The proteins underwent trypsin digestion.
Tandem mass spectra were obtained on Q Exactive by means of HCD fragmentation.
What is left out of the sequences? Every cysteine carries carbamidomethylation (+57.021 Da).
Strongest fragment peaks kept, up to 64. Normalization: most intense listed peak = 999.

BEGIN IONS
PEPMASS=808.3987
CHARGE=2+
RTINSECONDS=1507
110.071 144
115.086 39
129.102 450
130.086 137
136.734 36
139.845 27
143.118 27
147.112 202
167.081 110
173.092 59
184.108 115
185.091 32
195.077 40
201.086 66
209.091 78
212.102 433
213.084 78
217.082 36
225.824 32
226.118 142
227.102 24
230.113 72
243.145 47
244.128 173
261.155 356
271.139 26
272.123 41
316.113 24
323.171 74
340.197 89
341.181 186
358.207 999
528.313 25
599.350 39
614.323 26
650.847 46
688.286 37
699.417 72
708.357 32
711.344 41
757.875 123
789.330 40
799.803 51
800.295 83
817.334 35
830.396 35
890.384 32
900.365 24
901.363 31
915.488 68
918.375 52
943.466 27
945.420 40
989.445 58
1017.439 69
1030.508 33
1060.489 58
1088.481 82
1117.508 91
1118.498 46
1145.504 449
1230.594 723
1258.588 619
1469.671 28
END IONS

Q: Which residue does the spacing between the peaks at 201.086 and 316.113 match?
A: The gap amounts to 115.027; the matching residue is aspartate (D) at residue mass 115.027.

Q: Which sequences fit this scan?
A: AEDTDRETVAGIPNK
Match probability: 99%

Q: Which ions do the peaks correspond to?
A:
129.102	y1-H2O
130.086	y1-NH3
147.112	y1
173.092	a2
184.108	internal-PN-CO
201.086	b2
212.102	internal-PN
217.082	internal-DT
243.145	y2-H2O
244.128	y2-NH3
261.155	y2
316.113	b3
340.197	y3-H2O
341.181	y3-NH3
358.207	y3
528.313	y5
599.350	y6
650.847	y12^2+
688.286	b6
708.357	y13^2+
789.330	a7
817.334	b7
890.384	a8
900.365	b8-H2O
918.375	b8
989.445	a9
1017.439	b9
1060.489	a10
1088.481	b10
1117.508	a11
1145.504	b11
1230.594	a12
1258.588	b12
1469.671	b14

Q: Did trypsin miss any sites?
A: 1 found, after R6.